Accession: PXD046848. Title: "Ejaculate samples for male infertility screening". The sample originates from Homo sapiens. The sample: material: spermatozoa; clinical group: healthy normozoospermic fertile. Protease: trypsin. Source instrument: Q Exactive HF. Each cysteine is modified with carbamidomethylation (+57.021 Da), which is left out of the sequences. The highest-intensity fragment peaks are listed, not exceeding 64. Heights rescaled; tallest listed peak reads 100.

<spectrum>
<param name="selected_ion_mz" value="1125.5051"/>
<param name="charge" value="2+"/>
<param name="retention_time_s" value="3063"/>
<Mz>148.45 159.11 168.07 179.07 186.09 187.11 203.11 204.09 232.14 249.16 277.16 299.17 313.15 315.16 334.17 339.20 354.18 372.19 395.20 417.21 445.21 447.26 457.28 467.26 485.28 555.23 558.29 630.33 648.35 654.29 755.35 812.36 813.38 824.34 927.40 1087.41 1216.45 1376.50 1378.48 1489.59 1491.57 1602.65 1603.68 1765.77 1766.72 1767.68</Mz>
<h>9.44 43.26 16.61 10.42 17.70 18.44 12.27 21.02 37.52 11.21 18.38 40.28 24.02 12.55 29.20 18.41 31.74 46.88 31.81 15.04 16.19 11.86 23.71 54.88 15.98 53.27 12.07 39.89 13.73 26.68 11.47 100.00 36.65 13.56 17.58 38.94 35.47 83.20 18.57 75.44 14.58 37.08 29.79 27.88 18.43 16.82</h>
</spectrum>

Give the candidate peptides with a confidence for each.
SVQGLYLLCECDGTVCYGR
Confidence: secure
Next best: none found

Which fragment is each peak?
159.11 [a2]; 186.09 [int QG]; 187.11 [b2]; 232.14 [y2]; 249.16 [int LY-CO]; 277.16 [int LY]; 299.17 [int QGL]; 315.16 [b3]; 334.17 [int GLY]; 354.18 [b4-H2O]; 372.19 [b4]; 395.20 [y3]; 457.28 [a5]; 467.26 [b5-H2O]; 485.28 [b5]; 555.23 [y4]; 630.33 [b6-H2O]; 654.29 [y5]; 755.35 [y6]; 812.36 [y7]; 927.40 [y8]; 1087.41 [y9]; 1216.45 [y10]; 1376.50 [y11]; 1489.59 [y12]; 1602.65 [y13]; 1765.77 [y14]

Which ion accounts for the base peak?
m/z 812.36 is due to y7, that is, the last 7 residues (GTVCYGR), charge 1+.

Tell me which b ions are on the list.
b2, b3, b4 and b5.